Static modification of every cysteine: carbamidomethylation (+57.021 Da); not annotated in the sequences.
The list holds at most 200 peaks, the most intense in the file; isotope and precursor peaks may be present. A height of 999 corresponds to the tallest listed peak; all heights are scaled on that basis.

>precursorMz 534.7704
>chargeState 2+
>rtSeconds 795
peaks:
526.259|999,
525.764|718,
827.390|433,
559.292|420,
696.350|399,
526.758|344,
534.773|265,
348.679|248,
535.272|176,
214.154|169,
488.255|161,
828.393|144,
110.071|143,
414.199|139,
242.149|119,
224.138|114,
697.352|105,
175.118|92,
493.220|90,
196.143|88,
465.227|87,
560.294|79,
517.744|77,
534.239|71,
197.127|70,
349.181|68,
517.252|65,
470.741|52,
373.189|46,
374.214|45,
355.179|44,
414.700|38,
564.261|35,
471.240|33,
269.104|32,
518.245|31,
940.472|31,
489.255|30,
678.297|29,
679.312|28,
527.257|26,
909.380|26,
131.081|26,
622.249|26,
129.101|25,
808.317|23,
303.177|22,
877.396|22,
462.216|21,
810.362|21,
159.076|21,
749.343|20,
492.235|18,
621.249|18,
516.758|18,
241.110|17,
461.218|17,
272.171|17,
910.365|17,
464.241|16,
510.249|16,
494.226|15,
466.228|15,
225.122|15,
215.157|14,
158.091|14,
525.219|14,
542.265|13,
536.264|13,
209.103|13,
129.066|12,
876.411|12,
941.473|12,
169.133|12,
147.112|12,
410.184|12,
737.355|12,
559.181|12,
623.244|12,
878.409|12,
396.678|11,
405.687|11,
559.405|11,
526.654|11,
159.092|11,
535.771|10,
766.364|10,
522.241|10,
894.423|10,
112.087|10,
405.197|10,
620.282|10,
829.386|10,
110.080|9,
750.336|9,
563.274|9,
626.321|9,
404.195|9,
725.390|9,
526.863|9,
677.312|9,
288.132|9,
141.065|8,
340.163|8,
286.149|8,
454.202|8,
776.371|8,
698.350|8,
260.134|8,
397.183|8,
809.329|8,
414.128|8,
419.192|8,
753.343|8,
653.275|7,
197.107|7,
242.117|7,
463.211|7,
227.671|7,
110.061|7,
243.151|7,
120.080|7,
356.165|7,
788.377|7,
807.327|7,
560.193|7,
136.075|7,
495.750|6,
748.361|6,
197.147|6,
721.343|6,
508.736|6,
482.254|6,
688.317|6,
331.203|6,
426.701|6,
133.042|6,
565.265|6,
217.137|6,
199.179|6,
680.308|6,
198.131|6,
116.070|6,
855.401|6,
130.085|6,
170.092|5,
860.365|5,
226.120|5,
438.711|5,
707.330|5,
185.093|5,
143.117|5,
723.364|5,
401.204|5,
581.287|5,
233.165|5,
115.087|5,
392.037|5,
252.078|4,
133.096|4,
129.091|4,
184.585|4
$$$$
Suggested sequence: QLMHANAQR
Posterior probability: 99%
Mods: none
Chemical formula: C43H73N17O13S
Matched intensity: 82%
Bond coverage: 8 of 8
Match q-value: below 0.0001
Protein match: Gamma-interferon-inducible lysosomal thiol reductase (IFI30, P13284)
Position in protein: 186-194
Residues whose order the peaks leave open: none
Peak assignments: y1 (175.118), y2 (303.177), y3 (374.214), y4 (488.255), y5 (559.292), y6 (696.350), y6^2 (348.679), y7 (827.390), y7^2 (414.199), y8 (940.472), y8^2 (470.741), b2 (242.149), b3 (373.189), b4 (510.249), b5 (581.287), b7 (766.364), b8 (894.423), y1-NH3 (158.091), y2-NH3 (286.149), y5-NH3 (542.265), y6-NH3^2 (340.163), y7-NH3 (810.362), y7-NH3^2 (405.687), b2-H2O (224.138), b2-NH3 (225.122), b3-H2O (355.179), b3-NH3 (356.165), b4-H2O (492.235), b4-NH3 (493.220), b5-H2O (563.274), b5-NH3 (564.261), b6-H2O (677.312), b6-NH3 (678.297), b7-NH3 (749.343), b8-H2O (876.411), b8-NH3 (877.396), b8-H2O^2 (438.711), a2 (214.154), a4 (482.254), prec-H2O^2 (525.764), prec-NH3^2 (526.259), prec^2 (534.773), internal HA (209.103), internal MH-CO (241.110), internal MH (269.104), imm. H (110.071), imm. R-NH3 (112.087), a2+i (215.157), b2+i (243.151), y6^2+i (349.181), y7^2+i (414.700), y8^2+i (471.240), y4+i (489.255), b4-NH3+i (494.226), prec-NH3^2+i (526.758), prec-NH3^2+2i (527.257), prec^2+i (535.272), prec^2+2i (535.771), y5+i (560.294), b5-NH3+i (565.265), y6+i (697.352), y6+2i (698.350), y7+i (828.393), y8+i (941.473)

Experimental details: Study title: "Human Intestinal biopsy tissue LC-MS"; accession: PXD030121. Sample from Homo sapiens. Recorded for this sample: material: colon biopsy tissue; clinical group: severe ulcerative colitis; treatment: none (no infliximab history). Digestion of the proteins employed trypsin. Mass spectrometer: Orbitrap Exploris 480. Fragmentation method: HCD.